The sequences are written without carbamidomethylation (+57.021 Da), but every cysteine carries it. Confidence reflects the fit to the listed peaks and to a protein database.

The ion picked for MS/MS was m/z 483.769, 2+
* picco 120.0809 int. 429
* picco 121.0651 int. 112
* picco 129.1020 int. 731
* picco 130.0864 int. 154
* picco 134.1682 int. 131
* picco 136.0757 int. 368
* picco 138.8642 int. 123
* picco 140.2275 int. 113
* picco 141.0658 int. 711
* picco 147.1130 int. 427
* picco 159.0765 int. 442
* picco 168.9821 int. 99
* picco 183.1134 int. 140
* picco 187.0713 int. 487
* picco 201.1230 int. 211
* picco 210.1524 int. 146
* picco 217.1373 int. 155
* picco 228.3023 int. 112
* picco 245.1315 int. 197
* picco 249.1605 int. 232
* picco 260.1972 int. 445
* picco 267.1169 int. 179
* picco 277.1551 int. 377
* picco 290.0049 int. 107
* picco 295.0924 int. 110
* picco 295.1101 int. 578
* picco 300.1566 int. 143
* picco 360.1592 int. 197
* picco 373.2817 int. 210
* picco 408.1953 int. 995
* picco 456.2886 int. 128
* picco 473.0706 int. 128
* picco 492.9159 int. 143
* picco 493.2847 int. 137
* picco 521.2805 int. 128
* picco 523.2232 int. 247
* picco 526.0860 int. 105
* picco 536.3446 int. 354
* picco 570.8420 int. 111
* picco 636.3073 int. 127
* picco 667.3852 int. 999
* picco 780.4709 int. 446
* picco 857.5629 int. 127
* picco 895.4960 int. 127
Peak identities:
129.1020 → y1-H2O
130.0864 → y1-NH3
136.0757 → Y immonium
147.1130 → y1
159.0765 → a2
187.0713 → b2
260.1972 → y2
300.1566 → b3
360.1592 → internal DIM
373.2817 → y3
408.1953 → internal IMY
521.2805 → internal IMYI
523.2232 → internal DIMY
536.3446 → y4
667.3852 → y5
780.4709 → y6
895.4960 → y7
Proposed peptides: {"ADIMYIIK": 0.99}
Mods: none
Share of listed intensity explained: 57%
Cleavages seen: 7 of 7
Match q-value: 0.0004
Precursor neutral mass: 965.523 Da
Stretches of unproven order: none

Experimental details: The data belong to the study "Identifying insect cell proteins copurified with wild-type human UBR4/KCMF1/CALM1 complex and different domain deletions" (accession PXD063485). The sample derives from Trichoplusia ni. The sample: strain: High Five cells; material: purified recombinant human UBR4/KCMF1/CALM1 complex with copurified insect proteins; extract: HisTrap affinity and size-exclusion purification. The protein sample was treated with trypsin for digestion. The spectra come from Orbitrap Exploris 480, and fragmentation was by HCD.